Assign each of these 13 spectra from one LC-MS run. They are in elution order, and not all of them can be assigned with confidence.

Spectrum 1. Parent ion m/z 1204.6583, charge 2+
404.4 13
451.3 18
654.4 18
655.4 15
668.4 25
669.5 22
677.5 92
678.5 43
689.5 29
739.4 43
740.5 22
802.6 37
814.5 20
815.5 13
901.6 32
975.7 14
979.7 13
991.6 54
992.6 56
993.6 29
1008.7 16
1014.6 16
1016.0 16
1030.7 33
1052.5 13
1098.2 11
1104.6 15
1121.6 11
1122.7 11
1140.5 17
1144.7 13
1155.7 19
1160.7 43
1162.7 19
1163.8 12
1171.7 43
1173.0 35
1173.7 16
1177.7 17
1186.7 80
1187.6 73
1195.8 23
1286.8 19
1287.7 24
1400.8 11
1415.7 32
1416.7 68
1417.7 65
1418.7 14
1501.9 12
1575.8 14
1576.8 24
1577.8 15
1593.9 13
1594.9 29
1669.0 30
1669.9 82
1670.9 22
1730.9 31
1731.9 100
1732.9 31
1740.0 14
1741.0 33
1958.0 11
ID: (tmtpro)-SFEAPATIN(deam)SASLHPEK(tmtpro)
Match confidence: 85%
Fragment ions:
451.3 y1
677.5 y3
814.5 y4
1014.6 y6
1287.7 y9
1400.8 y10
1501.9 y11
1669.9 y13
1741.0 y14
668.4 b3
739.4 b4
1008.7 b7
1121.6 b8
1594.9 b13
1731.9 b14
1958.0 b16
979.7 b16++
1155.7 y8-NH3
1576.8 b13-H2O
1195.8 precursor-H2O++
678.5 y3 13C
740.5 b4 13C
815.5 y4 13C
1670.9 y13 13C
1732.9 b14 13C

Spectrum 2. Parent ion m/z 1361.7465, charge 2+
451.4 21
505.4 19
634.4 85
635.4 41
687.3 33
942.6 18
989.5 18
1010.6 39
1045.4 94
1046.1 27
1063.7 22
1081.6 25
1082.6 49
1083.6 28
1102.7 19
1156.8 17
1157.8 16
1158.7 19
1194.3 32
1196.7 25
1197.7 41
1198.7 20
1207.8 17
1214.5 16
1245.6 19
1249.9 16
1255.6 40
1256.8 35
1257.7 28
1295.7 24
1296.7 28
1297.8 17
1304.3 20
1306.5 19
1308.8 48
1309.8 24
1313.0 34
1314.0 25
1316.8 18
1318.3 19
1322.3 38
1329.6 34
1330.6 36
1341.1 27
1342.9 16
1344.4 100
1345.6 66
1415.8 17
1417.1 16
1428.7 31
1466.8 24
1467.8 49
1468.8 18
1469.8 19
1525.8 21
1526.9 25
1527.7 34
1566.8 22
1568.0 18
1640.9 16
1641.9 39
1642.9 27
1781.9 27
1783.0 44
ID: (tmtpro)-TVEPPISQVGN(deam)VDTASELEK(tmtpro)
Match confidence: 65%
Not ruled out: (tmtpro)-TVEPPISQVGNVDTASELEK(tmtpro) as its M+1 isotope (prob. 25%)
Deamidation and a 13C precursor both add about 1 Da.
Fragment ions under the best match:
451.4 y1
1081.6 y7
1196.7 y8
1295.7 y9
1467.8 y11
1566.8 y12
1781.9 y14
1045.4 y17++
505.4 b2
634.4 b3
1156.8 b8
1526.9 b12
1641.9 b13
1063.7 y7-H2O
1010.6 b7-H2O
635.4 b3 13C
1468.8 y11 13C
1642.9 b13 13C

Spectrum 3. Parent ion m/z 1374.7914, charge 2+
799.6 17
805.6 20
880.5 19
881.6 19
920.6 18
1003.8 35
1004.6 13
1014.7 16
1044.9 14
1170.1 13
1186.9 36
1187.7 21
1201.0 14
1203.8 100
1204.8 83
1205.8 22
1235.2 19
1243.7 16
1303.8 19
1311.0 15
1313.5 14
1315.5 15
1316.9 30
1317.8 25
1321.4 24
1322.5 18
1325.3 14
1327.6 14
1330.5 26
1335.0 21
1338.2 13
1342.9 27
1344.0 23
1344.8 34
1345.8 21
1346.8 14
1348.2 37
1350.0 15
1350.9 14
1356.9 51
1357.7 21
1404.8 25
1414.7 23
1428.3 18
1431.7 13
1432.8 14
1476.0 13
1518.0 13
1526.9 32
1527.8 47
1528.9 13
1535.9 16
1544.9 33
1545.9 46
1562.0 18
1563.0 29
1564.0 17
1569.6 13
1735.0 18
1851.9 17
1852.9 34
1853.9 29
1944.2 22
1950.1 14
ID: (tmtpro)-APLNVTN(deam)TAGTSLPSVDLLQK(tmtpro)
Match confidence: 65%
Not ruled out: (tmtpro)-APLNVTNTAGTSLPSVDLLQK(tmtpro) as its M+1 isotope (prob. 20%)
Deamidation and a 13C precursor both add about 1 Da.
Fragment ions under the best match:
805.6 y4
920.6 y5
1203.8 y8
1316.9 y9
1562.0 y12
1950.1 y16
799.6 b5
1432.8 b12
1545.9 b13
1944.2 b17
1414.7 b12-H2O
1527.8 b13-H2O
1204.8 y8 13C
1317.8 y9 13C
1528.9 b13-H2O 13C

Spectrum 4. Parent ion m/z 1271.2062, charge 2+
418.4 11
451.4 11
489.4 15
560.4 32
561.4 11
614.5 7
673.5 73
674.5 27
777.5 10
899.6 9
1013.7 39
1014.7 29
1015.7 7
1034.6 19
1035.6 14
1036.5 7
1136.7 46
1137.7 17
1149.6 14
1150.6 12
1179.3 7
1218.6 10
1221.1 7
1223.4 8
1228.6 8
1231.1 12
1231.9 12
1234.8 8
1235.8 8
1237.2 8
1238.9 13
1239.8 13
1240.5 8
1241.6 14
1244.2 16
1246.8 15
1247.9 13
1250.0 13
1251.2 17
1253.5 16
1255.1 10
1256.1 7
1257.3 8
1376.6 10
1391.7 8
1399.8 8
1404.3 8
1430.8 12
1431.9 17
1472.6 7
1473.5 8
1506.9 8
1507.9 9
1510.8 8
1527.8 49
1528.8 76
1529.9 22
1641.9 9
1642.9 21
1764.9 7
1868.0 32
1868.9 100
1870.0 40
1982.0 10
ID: (tmtpro)-LAALPENPPAIDWAYYK(tmtpro) as its M+1 isotope
Match confidence: 90%
Not ruled out: (tmtpro)-LAALPEN(deam)PPAIDWAYYK(tmtpro) (prob. 5%)
Deamidation and a 13C precursor both add about 1 Da.
Fragment ions under the best match:
451.4 y1
614.5 y2
777.5 y3
1034.6 y5
1149.6 y6
1430.8 y9
1527.8 y10
1641.9 y11
1868.0 y13
418.4 b1
489.4 b2
560.4 b3
673.5 b4
899.6 b6
1013.7 b7
1391.7 b11
1506.9 b12
1510.8 y10-NH3
561.4 b3 13C
674.5 b4 13C
1014.7 b7 13C
1035.6 y5 13C
1150.6 y6 13C

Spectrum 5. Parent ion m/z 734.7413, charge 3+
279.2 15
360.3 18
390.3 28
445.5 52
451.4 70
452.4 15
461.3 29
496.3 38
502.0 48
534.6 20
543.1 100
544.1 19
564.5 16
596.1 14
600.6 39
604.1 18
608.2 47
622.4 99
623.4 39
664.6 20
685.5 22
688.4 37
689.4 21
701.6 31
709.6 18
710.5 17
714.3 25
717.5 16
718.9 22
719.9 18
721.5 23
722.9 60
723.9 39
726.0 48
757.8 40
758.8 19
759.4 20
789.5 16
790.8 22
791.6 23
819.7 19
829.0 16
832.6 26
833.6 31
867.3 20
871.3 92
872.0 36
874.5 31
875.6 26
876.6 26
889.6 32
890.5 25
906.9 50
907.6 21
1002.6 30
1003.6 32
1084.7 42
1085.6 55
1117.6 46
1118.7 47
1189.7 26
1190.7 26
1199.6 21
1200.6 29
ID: (tmtpro)-GPYPLGIDPIWNLATNR as its M+1 isotope
Match confidence: 95%
Fragment ions:
390.3 y3
461.3 y4
688.4 y6
874.5 y7
1084.7 y9
543.1 y9++
1199.6 y10
600.6 y10++
685.5 y12++
790.8 y14++
872.0 y15++
622.4 b3
832.6 b5
889.6 b6
1002.6 b7
1117.6 b8
608.2 b9++
664.6 b10++
757.8 b11++
871.3 b13++
906.9 b14++
623.4 b3 13C
689.4 y6 13C

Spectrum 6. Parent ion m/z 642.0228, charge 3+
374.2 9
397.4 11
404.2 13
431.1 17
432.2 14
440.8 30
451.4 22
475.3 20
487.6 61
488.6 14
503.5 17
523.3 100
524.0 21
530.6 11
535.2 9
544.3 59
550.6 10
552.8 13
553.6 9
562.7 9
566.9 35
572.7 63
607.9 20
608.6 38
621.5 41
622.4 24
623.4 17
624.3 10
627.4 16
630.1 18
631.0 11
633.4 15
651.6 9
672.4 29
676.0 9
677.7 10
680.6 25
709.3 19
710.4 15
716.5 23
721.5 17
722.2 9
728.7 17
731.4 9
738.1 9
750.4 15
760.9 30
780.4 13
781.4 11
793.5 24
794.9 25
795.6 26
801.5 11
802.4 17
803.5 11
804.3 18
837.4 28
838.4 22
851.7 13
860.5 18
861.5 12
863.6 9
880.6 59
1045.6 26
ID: (tmtpro)-IEALELLGASFANDR as its M+1 isotope
Match confidence: 99%
Fragment ions:
404.2 y3
475.3 y4
709.3 y6
780.4 y7
837.4 y8
731.4 b4
860.5 b5
487.6 b6++
544.3 b7++
572.7 b8++
607.9 b9++
651.6 b10++
760.9 b12++
861.5 b5 13C

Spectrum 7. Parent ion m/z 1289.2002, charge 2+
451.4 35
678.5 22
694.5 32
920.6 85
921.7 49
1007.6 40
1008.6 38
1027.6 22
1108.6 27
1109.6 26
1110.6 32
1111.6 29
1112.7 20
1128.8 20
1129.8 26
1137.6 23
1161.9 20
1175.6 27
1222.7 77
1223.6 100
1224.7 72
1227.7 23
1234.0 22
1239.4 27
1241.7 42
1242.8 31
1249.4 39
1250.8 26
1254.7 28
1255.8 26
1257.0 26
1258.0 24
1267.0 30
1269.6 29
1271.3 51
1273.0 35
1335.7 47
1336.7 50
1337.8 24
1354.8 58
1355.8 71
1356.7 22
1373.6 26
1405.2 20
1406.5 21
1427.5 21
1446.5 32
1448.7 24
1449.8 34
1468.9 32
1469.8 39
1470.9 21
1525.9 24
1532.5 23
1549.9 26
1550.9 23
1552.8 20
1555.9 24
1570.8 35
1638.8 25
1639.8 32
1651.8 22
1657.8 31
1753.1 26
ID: (tmtpro)-IMEFTTTLLN(deam)TSPEGWK(tmtpro)
Match confidence: 75%
Not ruled out: (tmtpro)-IMEFTTTLLNTSPEGWK(tmtpro) as its M+1 isotope (prob. 10%)
Deamidation and a 13C precursor both add about 1 Da.
Fragment ions under the best match:
451.4 y1
694.5 y3
920.6 y5
1007.6 y6
1108.6 y7
1223.6 y8
1336.7 y9
1449.8 y10
1550.9 y11
1651.8 y12
1753.1 y13
678.5 b3
1027.6 b6
1128.8 b7
1241.7 b8
1354.8 b9
1469.8 b10
1570.8 b11
1657.8 b12
1110.6 b7-H2O
1552.8 b11-H2O
921.7 y5 13C
1224.7 y8 13C
1242.8 b8 13C
1337.8 y9 13C
1470.9 b10 13C

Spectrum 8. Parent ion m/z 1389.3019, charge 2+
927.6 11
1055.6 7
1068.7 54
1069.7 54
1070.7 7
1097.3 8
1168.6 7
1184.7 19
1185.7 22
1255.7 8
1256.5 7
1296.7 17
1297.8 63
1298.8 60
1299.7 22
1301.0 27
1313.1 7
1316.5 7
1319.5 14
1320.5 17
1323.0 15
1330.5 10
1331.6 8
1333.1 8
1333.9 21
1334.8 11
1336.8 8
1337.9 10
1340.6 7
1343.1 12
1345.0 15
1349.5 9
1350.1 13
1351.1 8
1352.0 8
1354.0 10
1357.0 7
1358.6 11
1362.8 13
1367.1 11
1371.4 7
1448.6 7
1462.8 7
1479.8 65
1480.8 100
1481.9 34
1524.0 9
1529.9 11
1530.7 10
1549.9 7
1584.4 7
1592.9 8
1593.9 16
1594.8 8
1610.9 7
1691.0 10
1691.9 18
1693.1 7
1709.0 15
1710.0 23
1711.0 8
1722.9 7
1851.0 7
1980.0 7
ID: (tmtpro)-LGPLLEQEIPQSVPGVQ(deam)TLLGAGR
Match confidence: 60%
Not ruled out: (tmtpro)-LGPLLEQEIPQ(deam)SVPGVQTLLGAGR (prob. 25%)
Fragment ions under the best match:
1069.7 y11
1168.6 y12
1255.7 y13
1480.8 y15
1593.9 y16
1722.9 y17
1851.0 y18
1980.0 y19
927.6 b6
1055.6 b7
1184.7 b8
1297.8 b9
1709.0 b13
1462.8 y15-H2O
1592.9 b12-NH3
1691.0 b13-H2O
1691.9 b13-NH3
1070.7 y11 13C
1298.8 b9 13C
1481.9 y15 13C
1594.8 y16 13C
1693.1 b13-NH3 13C

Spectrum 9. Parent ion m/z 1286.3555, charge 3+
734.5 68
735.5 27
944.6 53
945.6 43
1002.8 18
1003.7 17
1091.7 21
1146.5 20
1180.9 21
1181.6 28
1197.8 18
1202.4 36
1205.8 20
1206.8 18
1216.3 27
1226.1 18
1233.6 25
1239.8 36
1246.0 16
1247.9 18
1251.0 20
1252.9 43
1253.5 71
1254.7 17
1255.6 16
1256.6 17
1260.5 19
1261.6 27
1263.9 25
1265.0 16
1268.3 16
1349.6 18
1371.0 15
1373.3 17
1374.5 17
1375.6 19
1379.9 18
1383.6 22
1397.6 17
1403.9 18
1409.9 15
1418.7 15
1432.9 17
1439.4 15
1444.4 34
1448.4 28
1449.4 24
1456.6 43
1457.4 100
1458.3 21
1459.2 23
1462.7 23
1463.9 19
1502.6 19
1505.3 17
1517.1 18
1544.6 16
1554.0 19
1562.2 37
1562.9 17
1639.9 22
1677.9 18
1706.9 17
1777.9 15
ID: (tmtpro)-LETEASTGQQLNSLNLSSPFDLNFPLPGEK(tmtpro) as its M+2 isotope
Match confidence: 50%
Not ruled out: (tmtpro)-LETEASTGQQLN(deam)SLNLSSPFDLNFPLPGEK(tmtpro) as its M+1 isotope (prob. 20%); (tmtpro)-LETEASTGQQLNSLN(deam)LSSPFDLNFPLPGEK(tmtpro) as its M+1 isotope (prob. 15%)
Deamidation and a 13C precursor both add about 1 Da.
Fragment ions under the best match:
734.5 y4
944.6 y6
1091.7 y7
1205.8 y8
1677.9 y12
1253.5 y20++
1349.6 b10
1462.7 b11
1002.8 b16++
1456.6 b24++
735.5 y4 13C
1206.8 y8 13C
1463.9 b11 13C

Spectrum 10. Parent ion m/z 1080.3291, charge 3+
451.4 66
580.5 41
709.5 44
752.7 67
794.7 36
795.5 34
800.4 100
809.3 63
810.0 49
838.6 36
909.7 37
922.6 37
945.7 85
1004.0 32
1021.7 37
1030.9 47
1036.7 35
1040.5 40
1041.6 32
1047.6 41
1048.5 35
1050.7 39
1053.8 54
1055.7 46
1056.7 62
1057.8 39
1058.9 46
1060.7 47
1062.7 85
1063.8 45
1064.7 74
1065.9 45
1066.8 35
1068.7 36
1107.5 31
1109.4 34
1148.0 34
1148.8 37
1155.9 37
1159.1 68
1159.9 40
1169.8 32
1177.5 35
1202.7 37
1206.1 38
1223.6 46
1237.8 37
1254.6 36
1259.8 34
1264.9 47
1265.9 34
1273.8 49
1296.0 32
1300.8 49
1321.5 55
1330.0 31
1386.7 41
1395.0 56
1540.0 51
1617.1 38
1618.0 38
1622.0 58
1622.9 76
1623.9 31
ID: (tmtpro)-VLK(tmtpro)PLLSGSIPVEQFVQTLEK(tmtpro) as its M+1 isotope
Match confidence: 40%
Not ruled out: (tmtpro)-VLK(tmtpro)PLLSGSIPVEQ(deam)FVQTLEK(tmtpro) (prob. 20%)
Deamidation and a 13C precursor both add about 1 Da.
Fragment ions under the best match:
451.4 y1
794.7 y4
922.6 y5
1021.7 y6
1622.0 y11
1040.5 y16++
945.7 y20+++
752.7 b9++
1617.1 b10
809.3 b10++
1109.4 b15++
1159.1 b16++
1273.8 b18++
1330.0 b19++
580.5 y2 or b5++
1618.0 b10 13C

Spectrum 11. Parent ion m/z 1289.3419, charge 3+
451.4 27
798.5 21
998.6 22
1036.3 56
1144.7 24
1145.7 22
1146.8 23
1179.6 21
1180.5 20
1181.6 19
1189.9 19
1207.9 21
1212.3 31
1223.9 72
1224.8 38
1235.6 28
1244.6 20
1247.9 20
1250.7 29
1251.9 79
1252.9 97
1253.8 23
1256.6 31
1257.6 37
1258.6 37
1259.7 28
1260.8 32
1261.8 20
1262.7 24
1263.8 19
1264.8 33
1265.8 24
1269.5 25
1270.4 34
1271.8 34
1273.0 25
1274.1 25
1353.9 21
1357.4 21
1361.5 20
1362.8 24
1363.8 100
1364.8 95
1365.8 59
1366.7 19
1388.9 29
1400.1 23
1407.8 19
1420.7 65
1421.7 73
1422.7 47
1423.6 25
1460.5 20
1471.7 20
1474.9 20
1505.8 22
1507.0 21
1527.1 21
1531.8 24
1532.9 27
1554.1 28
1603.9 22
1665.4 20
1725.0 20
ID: (tmtpro)-TAIAMGMAQALGPDTPFTAIAGSEIFSLEMSK(tmtpro) as its M+1 isotope
Match confidence: 90%
Fragment ions:
451.4 y1
798.5 y4
998.6 y6
1474.9 y10
1531.8 y11
1251.9 y21++
1407.8 y24++
1179.6 b9
1250.7 b10
1363.8 b11
1420.7 b12
1364.8 b11 13C
1532.9 y11 13C

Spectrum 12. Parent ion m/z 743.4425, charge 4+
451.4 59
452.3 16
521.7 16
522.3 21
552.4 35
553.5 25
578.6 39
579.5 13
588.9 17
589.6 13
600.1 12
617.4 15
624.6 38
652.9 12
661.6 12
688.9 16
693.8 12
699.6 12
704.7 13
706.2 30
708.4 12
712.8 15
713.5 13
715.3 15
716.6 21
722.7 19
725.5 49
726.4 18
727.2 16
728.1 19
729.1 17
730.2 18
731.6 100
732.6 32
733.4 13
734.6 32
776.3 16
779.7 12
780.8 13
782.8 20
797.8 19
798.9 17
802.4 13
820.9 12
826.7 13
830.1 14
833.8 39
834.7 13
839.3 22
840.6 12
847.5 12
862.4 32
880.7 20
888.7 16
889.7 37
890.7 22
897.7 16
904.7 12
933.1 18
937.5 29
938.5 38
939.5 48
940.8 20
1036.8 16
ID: none found

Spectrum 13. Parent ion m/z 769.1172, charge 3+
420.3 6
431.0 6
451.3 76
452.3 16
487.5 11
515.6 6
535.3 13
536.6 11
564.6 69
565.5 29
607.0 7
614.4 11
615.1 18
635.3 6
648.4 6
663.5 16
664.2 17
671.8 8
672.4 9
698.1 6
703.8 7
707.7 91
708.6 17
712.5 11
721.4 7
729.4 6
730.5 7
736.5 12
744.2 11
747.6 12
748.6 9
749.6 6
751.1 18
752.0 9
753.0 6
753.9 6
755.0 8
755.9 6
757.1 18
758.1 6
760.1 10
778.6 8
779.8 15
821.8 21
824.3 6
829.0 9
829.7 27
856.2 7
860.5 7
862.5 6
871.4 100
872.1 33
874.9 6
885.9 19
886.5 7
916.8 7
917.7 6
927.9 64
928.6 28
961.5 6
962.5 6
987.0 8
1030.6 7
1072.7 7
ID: (tmtpro)-EFFSTIVVDAIDVLK(tmtpro) as its M+1 isotope
Match confidence: 99%
Fragment ions:
451.3 y1
564.6 y2
663.5 y3
778.6 y4
614.4 b8++
707.7 b10++
821.8 b12++
871.4 b13++
927.9 b14++
755.0 b11-H2O++
452.3 y1 13C
565.5 y2 13C

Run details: Derived from Homo sapiens. Recorded for this sample: strain: HEK293T; material: cultured cells; extract: AHA-labelled newly synthesized proteins, streptavidin enrichment. Enzyme: trypsin. Instrument used: Orbitrap Fusion Lumos. Fragmentation used: CID. Expect fragment mass errors of up to 0.5 m/z.